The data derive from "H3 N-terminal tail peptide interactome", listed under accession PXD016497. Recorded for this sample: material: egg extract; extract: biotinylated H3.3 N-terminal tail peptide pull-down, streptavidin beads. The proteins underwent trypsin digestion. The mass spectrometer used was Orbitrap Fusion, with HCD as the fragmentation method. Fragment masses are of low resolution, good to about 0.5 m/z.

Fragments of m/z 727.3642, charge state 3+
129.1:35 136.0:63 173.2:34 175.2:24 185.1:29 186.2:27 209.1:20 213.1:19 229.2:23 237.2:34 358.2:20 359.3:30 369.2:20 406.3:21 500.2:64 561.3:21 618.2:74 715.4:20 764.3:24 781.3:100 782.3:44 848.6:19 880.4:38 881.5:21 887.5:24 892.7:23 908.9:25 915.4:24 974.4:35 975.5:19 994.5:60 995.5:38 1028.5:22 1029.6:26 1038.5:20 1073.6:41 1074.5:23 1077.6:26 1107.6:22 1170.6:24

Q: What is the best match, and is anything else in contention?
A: KNYPDPMQVINVYGSDALR 99%

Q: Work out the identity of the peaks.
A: imm. Y (136.0), y1 (175.2), b6²⁺ (358.2), y3 (359.3), b3 (406.3), y5 (561.3), b5 or y6 (618.2), b6 (715.4), y7-NH3 (764.3), y7 (781.3), y7 iso1 (782.3), y8 (880.4), y8 iso1 (881.5), b8 (974.4), b8 iso1 (975.5), y9 (994.5), y9 iso1 (995.5), b9 (1073.6), b9 iso1 (1074.5), y10 (1107.6)

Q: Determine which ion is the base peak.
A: The ion y7 gives the peak at m/z 781.3; it corresponds to the last 7 residues (YGSDALR), charge 1+.

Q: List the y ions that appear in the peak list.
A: y1, y3, y5, y7, y8, y9 and y10.

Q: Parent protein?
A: Isoleucine--tRNA ligase, cytoplasmic (iars1.S, Q6P284), residues 606 to 624 (shared; other genes: 1).